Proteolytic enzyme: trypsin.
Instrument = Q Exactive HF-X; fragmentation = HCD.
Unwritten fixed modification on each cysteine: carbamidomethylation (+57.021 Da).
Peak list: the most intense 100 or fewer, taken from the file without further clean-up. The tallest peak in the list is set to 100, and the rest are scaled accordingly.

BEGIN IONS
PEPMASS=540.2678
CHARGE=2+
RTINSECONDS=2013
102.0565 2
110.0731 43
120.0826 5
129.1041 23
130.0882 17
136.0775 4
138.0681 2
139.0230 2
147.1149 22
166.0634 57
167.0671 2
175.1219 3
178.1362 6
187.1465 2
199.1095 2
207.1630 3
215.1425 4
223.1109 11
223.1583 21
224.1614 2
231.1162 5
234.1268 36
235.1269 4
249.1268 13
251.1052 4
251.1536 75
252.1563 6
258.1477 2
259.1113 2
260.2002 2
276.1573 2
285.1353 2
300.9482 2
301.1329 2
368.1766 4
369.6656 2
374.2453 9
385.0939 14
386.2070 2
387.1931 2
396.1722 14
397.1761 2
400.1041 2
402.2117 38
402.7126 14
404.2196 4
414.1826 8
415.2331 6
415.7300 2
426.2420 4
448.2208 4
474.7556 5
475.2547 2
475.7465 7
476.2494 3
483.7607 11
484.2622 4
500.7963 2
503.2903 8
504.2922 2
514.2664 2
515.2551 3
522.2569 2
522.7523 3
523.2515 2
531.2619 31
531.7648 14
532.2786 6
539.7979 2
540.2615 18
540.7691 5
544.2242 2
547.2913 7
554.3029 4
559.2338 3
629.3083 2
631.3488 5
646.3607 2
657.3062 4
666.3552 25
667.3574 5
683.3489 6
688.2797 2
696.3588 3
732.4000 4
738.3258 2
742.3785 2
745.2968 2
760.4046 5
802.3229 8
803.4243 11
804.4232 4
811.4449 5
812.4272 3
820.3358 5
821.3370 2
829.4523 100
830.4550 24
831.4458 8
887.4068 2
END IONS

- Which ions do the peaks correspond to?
  147.1149 (y1), 260.2002 (y2), 374.2453 (y4), 503.2903 (y5), 666.3552 (y6), 402.2117 (y7(2+)), 475.7465 (y8(2+)), 414.1826 (b3), 820.3358 (b7), 129.1041 (y1-H2O), 130.0882 (y1-NH3), 259.1113 (b2-H2O), 396.1722 (b3-H2O), 559.2338 (b4-H2O), 688.2797 (b5-H2O), 745.2968 (b6-H2O), 802.3229 (b7-H2O), 102.0565 (a1), 249.1268 (a2), 531.2619 (precursor-H2O(2+)), 110.0731 (immonium H), 120.0826 (immonium F), 136.0775 (immonium Y), 397.1761 (b3-H2O iso1), 402.7126 (y7(2+) iso1), 476.2494 (y8(2+) iso1), 504.2922 (y5 iso1), 531.7648 (precursor-H2O(2+) iso1), 667.3574 (y6 iso1), 821.3370 (b7 iso1)

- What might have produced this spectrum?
  EFHYEGGIK [99%]

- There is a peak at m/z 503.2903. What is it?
  For m/z 503.2903, the assignment is y5: the last 5 residues (EGGIK), charge 1+.

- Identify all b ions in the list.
  b3 and b7.

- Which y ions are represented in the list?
  y1, y2, y4, y5, y6, y7 and y8.

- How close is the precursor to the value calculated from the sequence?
  The calculated m/z equals 540.2615; accordingly, the error equals +11.7 ppm.